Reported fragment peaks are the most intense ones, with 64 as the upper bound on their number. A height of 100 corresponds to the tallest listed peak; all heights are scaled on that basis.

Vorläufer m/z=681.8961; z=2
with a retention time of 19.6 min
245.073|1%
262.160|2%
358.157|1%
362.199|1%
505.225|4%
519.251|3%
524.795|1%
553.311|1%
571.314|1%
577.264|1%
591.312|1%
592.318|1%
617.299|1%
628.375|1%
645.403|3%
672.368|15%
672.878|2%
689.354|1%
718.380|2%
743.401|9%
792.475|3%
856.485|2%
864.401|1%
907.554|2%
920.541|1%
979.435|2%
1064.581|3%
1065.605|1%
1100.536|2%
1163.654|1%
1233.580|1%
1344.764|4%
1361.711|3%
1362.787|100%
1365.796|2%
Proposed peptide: KAVGSQFPIIFR (probable, 90%)
Modifications: none | Molecular formula: C65H103N17O15 | Theoretical neutral mass: 1361.7820 Da | Mass error: -3.2 ppm | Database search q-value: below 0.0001 | Protein: NADH:flavin oxidoreductase/NADH oxidase (Amuc_1951, B2UNP8) | Protein's organism: Akkermansia muciniphila | Precursor neutral mass: 1361.778 Da | Residues whose order the peaks leave open: K1-A2, G4-S5, P8-R12
Assignments: 553.311 is b6-H2O, 571.314 is b6, 628.375 is y5-NH3, 645.403 is y5, 672.878 is p-H2O++, 718.380 is b7, 792.475 is y6, 920.541 is y7, 1064.581 is y9, 1163.654 is y10, 1362.787 is p

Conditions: The sample was taken from Akkermansia muciniphila ATCC BAA-835. Sample conditions: strain: ATCC BAA-835; treatment: monoculture; medium: BHI base medium; material: cell pellet; time: 24 h. Digestion protease: trypsin. Source instrument: timsTOF Pro.